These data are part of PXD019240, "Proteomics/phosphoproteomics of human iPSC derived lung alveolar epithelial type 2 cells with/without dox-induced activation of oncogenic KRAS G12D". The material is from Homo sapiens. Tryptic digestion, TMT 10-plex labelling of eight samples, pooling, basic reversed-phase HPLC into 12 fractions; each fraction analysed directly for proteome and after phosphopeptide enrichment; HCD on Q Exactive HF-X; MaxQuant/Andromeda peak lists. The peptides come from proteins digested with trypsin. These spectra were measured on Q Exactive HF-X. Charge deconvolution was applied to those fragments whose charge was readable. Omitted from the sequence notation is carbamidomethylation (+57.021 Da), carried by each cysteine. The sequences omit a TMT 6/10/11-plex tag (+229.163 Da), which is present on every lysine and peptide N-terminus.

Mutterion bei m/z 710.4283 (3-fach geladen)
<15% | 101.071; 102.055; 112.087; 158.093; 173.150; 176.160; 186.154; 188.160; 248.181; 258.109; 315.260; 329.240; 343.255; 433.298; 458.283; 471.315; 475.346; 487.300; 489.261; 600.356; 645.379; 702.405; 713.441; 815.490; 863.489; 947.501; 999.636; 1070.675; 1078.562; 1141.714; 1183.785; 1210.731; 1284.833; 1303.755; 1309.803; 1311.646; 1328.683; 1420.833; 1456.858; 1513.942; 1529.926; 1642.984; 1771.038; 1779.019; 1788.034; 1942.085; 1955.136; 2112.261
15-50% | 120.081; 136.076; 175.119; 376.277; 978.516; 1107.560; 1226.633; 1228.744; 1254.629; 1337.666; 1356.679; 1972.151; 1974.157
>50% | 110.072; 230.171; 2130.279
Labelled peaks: y1+ +R 175.119 | y4+ +QLA 487.300 | y9+ 1303.755 | y11+ +LL 1529.926 | b1+ +L 343.255 | b2+ +Q 471.315 | b3+ +E 600.356 | b4+ +L 713.441 | b6+ +LK 1183.785 | b7+ +T 1284.833 | b9+ +TQ 1513.942 | b10+ +E 1642.984 | b11+ +Q 1771.038 | y1-NH3+ 158.093 | a1+ 315.260 | immonium Q 101.071 | immonium E 102.055 | immonium R-NH3 112.087 | cleaved tag 230.171
Candidate sequences:
1. LQELLKTTQEQLAR (very high)
Theoretical neutral mass: 2128.2621 Da | Explained intensity: 27% | Bond coverage: 11 of 13 | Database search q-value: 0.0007 | Protein: Ribosome-binding protein 1 (RRBP1, Q9P2E9) | Residues: 1370-1383 | Precursor neutral mass: 2128.263 Da | Residues whose order the peaks leave open: T8-Q9, L12-A13